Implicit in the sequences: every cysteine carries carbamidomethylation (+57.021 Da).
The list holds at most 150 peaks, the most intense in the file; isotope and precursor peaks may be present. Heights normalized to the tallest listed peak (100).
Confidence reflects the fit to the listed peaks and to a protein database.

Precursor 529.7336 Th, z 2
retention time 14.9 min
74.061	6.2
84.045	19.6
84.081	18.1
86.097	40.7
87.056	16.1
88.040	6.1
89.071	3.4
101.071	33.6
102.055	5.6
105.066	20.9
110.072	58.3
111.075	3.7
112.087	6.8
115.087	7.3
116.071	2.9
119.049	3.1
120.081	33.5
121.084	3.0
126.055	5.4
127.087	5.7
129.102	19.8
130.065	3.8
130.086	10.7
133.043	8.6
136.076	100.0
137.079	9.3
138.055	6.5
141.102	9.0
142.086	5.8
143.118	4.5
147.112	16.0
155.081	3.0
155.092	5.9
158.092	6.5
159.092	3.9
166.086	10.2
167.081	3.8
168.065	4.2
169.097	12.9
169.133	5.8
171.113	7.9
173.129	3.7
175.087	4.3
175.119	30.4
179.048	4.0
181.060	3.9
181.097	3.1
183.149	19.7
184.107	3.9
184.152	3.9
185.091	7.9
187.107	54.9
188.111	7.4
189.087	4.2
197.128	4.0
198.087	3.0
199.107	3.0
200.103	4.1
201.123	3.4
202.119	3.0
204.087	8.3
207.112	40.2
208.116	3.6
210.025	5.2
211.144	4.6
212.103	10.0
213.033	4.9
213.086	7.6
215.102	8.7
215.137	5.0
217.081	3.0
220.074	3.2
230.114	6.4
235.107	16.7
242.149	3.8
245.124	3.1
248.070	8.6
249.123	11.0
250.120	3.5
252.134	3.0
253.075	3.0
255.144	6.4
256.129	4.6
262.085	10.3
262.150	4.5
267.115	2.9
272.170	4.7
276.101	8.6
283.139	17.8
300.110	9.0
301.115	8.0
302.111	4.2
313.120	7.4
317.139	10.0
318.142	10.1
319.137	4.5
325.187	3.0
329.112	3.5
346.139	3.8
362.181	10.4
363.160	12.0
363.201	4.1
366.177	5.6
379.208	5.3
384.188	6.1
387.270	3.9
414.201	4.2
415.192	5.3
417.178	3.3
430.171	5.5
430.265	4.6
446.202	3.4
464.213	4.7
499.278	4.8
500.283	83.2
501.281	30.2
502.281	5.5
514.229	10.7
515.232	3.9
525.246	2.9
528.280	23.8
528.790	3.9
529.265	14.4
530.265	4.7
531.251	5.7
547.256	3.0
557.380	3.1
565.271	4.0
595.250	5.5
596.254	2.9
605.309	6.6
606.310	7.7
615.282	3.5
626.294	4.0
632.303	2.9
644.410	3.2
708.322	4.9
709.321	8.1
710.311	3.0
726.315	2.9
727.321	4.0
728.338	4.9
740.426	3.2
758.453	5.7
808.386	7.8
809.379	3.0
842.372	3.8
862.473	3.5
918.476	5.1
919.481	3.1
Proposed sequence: YAQTPANM[+15.9949]F (about even)
Fragment annotation: imm. T (74.061) | imm. Q-NH3 (84.045) | imm. N (87.056) | imm. Q (101.071) | imm. F (120.081) | imm. F isotope (121.084) | imm. Y (136.076) | imm. Y isotope (137.079) | y_1+ (166.086) | a_2+ (207.112) | a_2+ isotope (208.116) | b_2+ (235.107) | y_2-CH4SO+ (249.123) | int(PAN) (283.139) | y_2+ (313.120) | b_3-NH3+ (346.139) | b_3+ (363.160) | int(TPAN) (384.188) | int(PANM[+15.9949]) (430.171) | b_4-H2O+ (446.202) | b_4+ (464.213) | y_5-CH4SO+ (531.251) | y_5+ (595.250) | y_5+ isotope (596.254) | b_6-NH3+ (615.282) | b_6+ (632.303) | b_7-H2O+ (728.338)

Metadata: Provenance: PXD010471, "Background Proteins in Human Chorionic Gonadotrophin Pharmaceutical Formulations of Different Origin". The analysed material came from Homo sapiens. Formulations dissolved in 50 mM TEAB, reduced with DTT, alkylated with iodoacetamide, trypsin-digested overnight; LC-MS/MS on a Q Exactive. The peptides result from digestion with trypsin. The peptide ions were fragmented by HCD; the mass spectrometer was Q Exactive.